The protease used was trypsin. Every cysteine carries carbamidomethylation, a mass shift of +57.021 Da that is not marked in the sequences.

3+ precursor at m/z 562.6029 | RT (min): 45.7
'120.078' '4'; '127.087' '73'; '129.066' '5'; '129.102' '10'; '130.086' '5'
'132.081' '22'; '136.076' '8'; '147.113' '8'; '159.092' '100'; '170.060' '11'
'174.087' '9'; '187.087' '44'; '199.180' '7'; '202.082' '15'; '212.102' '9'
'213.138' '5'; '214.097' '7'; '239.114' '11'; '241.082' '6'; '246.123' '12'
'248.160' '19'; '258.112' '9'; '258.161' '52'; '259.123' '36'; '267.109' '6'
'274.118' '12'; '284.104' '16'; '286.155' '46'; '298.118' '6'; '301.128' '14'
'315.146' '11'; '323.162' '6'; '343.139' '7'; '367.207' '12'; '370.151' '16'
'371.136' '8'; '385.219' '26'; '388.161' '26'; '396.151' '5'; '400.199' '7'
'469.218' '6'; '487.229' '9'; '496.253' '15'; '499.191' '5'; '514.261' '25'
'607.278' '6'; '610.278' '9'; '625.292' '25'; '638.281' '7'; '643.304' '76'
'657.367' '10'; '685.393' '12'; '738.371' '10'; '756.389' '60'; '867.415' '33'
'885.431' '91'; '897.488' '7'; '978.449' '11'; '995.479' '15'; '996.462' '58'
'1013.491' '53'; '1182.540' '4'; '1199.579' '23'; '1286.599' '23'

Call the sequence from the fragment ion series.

A neutral mass of 1684.787 Da follows from the precursor at m/z 562.6029 with charge 3+.

y series, read from the C-terminus, starting from water plus a proton (19.018):
y1 147.113: +128.095 = K
y2 248.160: +101.047 = T
y3 385.219: +137.059 = H
y4 514.261: +129.042 = E
y5 643.304: +129.043 = E
y6 756.389: +113.085 = L/I
y7 885.431: +129.042 = E
y8 1013.491: +128.060 = Q
y10 1286.599: +273.108 = a gap, perhaps C(+57.02) + L/I, or S + W
The gap from the last y ion to the whole peptide (MH+) is 399.20, which corresponds to unidentified residues

b fragments, read from the N-terminus, starting with one proton (1.007):
b2 286.155: +285.148 = a gap, perhaps E + R, or V + W
b3 400.199: +114.044 = N
b4 487.229: +87.030 = S

Joining the ladders at b 487.229 and y 1013.491: 186.08 = W

Combined: [285.148 Da]NSWQELEEHTK. These steps give only the mass of each gap. Leu and Ile weigh the same, so both are written L.

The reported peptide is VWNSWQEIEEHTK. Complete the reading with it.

VW weighs 285.148, for the gap of 285.148.
The peptide's calculated mass is 1684.785 Da.

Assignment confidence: 99%
Annotated peaks:
129.102 y1-H2O
130.086 y1-NH3
147.113 y1
159.092 W immonium
174.087 int(NS-CO)
202.082 int(NS)
239.114 int(HT)
246.123 int(SW-CO)
248.160 y2
258.161 a2
267.109 int(EH)
274.118 int(SW)
286.155 b2
301.128 int(WN)
315.146 int(WQ)
367.207 y3-H2O
370.151 int(WNS-H2O)
385.219 y3
388.161 int(WNS)
396.151 int(EEH)
400.199 b3
469.218 b4-H2O
487.229 b4
496.253 y4-H2O
514.261 y4
625.292 y5-H2O
643.304 y5
738.371 y6-H2O
756.389 y6
867.415 y7-H2O
885.431 y7
995.479 y8-H2O
996.462 y8-NH3
1013.491 y8
1182.540 y9-NH3
1286.599 y10